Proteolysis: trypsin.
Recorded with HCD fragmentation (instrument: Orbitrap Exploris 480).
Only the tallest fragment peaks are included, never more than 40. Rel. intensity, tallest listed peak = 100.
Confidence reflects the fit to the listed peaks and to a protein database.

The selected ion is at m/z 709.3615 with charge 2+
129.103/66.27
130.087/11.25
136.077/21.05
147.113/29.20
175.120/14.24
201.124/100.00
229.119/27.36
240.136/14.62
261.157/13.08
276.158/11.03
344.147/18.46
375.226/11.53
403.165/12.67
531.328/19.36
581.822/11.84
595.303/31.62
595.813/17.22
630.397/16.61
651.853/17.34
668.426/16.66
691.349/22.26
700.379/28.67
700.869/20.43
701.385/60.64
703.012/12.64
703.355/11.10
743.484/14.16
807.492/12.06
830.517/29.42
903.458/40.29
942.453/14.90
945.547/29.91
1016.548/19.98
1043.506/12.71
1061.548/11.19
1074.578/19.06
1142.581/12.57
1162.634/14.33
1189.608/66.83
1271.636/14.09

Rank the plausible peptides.
DIDEDSLVRVEK
Estimated confidence: 90%

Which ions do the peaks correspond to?
129.103 (y1-H2O), 130.087 (y1-NH3), 147.113 (y1), 201.124 (a2), 229.119 (b2), 276.158 (y2), 344.147 (b3), 375.226 (y3), 531.328 (y4), 595.303 (y10 2+), 630.397 (y5), 651.853 (y11 2+), 743.484 (y6), 830.517 (y7), 945.547 (y8), 1043.506 (b9), 1074.578 (y9), 1142.581 (b10), 1189.608 (y10), 1271.636 (b11)

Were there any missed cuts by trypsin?
Missed cleavages: 1; C-terminal to R9.

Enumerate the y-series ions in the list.
y1, y2, y3, y4, y5, y6, y7, y8, y9, y10 and y11.

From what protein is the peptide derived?
Putative transposase, YhgA-like (SAMN02745219_03524, A0A1M6MTU8, Desulfofundulus thermosubterraneus), residues 40 to 51.